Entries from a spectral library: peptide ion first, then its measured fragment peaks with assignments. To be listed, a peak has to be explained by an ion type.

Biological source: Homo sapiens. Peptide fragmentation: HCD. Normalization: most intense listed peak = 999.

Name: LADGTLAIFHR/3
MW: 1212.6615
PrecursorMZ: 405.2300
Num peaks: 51
110.071 59 Imm-H
120.081 96 Imm-F
141.066 49 internal GT-H2O
156.592 18 y2²⁺
157.133 752 a2
158.092 14 y1-NH3
159.076 69 internal GT
173.055 38 internal DG
175.119 291 y1
185.128 421 b2
187.072 87 internal AD
187.144 71 internal TL-CO
197.128 54 internal TL-H2O
215.139 40 internal TL
230.126 39 y3²⁺
244.094 34 internal ADG
256.092 188 internal DGT-H2O
272.160 39 a3
274.103 277 internal DGT
286.668 91 y4²⁺
295.150 16 y2-NH3
300.155 54 b3
312.177 270 y2
322.187 68 y5²⁺
343.196 41 internal GTLA
345.140 92 internal ADGT
378.728 156 y6²⁺
387.187 48 internal DGTL
420.247 68 y7-H2O²⁺
429.255 37 y7²⁺
440.211 167 b5-H2O
448.759 73 y8-H2O²⁺
457.763 276 y8²⁺
459.245 816 y3
506.271 100 y9-H2O²⁺
515.276 436 y9²⁺
541.791 110 y10-H2O²⁺
543.310 18 a6
550.795 388 y10²⁺
553.300 80 b6-H2O
555.308 17 y4-NH3
571.305 57 b6
572.329 716 y4
614.352 14 a7
624.334 52 b7-H2O
626.342 21 y5-NH3
642.346 20 b7
643.366 999 y5
756.450 391 y6
857.497 50 y7
914.517 65 y8
Confidence in the match: fairly confident, 90%

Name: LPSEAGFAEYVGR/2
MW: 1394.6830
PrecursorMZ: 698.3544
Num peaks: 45
102.056 75 Imm-E
120.082 174 Imm-F
129.103 146 internal VG-CO
136.077 168 Imm-Y
157.098 209 internal VG
158.093 50 y1-NH3
167.083 138 internal PS-H2O
175.120 275 y1
183.150 519 a2
185.093 372 internal PS
189.088 102 internal SE-CO
199.072 61 internal SE-H2O
201.088 76 internal EA
211.145 367 b2
215.116 58 y2-NH3
217.083 186 internal SE
232.142 266 y2
270.110 82 internal SEA-H2O
280.168 80 b3-H2O
288.121 105 internal SEA
296.126 306 internal PSE-H2O
298.178 140 b3
314.137 291 internal PSE
331.210 119 y3
385.174 340 internal PSEA
399.225 66 a4
409.211 72 b4-H2O
427.221 137 b4
470.264 114 a5
494.276 259 y4
498.258 102 b5
584.276 57 y11-H2O²⁺
589.261 57 internal PSEAGF
623.318 235 y5
632.806 78 y12-H2O²⁺
641.811 888 y12²⁺
694.356 583 y6
841.424 292 y7
898.447 999 y8
969.484 738 y9
1080.509 42 y10-H2O
1098.527 348 y10
1167.540 49 y11-H2O
1185.560 800 y11
1282.618 120 y12
Confidence in the match: confident, 99%

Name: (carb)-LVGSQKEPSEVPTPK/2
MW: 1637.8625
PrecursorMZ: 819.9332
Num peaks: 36
101.071 82 Imm-Q
101.108 32 Imm-K
129.102 307 a1
147.113 127 y1
157.097 280 b1
171.112 42 internal PT-CO
199.106 37 internal PT
226.154 75 y2-H2O
244.165 999 y2
256.165 154 b2
313.186 142 b3
326.170 41 internal EVP
355.197 81 internal KEP
382.209 37 b4-H2O
400.222 39 b4
413.204 53 internal PSEV
424.254 325 y4-H2O
442.266 444 y4
541.331 145 y5
663.849 53 y12²⁺
692.356 127 y13²⁺
732.884 65 y14-H2O²⁺
741.889 389 y14²⁺
768.385 57 b7-NH3
785.413 261 b7
810.932 163 prec-H2O²⁺
811.423 235 prec-NH3²⁺
854.458 623 y8
951.501 43 b9-H2O
983.503 284 y9
1098.546 47 b10
1111.583 235 y10
1197.607 61 b11
1326.672 58 y12
1383.695 71 y13
1395.703 58 b13
Confidence in the match: fairly confident, 90%

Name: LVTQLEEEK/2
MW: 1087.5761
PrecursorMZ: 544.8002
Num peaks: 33
129.103 68 y1-H2O
130.087 32 y1-NH3
147.114 44 y1
185.166 827 a2
201.125 12 internal VT
212.105 64 internal TQ-H2O
213.161 310 b2
230.115 229 internal TQ
258.146 52 y2-H2O
259.094 11 internal EE
276.158 80 y2
314.211 15 b3
343.201 46 internal TQL
372.179 18 internal LEE
387.190 86 y3-H2O
405.201 74 y3
424.258 11 b4-H2O
430.210 31 y7-NH3²⁺
438.722 49 y7²⁺
472.243 35 internal TQLE
479.252 55 y8-H2O²⁺
501.223 14 internal LEEE
516.232 45 y4-H2O
534.245 143 y4
535.795 61 prec-H2O²⁺
647.330 329 y5
666.386 11 b6-H2O
757.372 37 y6-H2O
758.359 90 y6-NH3
775.391 109 y6
858.428 35 y7-H2O
876.437 999 y7
975.505 109 y8
Confidence in the match: confident, 99%